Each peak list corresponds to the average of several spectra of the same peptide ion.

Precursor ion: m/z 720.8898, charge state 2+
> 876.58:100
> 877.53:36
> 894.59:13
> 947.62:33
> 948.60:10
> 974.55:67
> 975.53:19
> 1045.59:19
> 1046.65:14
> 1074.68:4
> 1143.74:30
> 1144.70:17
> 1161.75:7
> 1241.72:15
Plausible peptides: {"AKPVAPAAAS(ph)PKPR": "probable, 90%"}
Modified residues: phosphorylation on S10; Elemental formula: C61H106N19O19P; Monoisotopic mass: 1439.7650 Da; Intensity explained: 90%
Fragment annotation: y9-H3PO4 = 876.58; y9 = 974.55; y8 = 877.53; y10-H3PO4 = 947.62; y12-H3PO4 = 1143.74; y10 = 1045.59; y9 iso1 = 975.53; y11 = 1144.70; y12 = 1241.72; y10-H3PO4 iso1 = 948.60

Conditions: Sample origin: Zea mays. Precursor fragmentation: HCD. Fragments were measured at unit resolution, so match them within 0.5 m/z.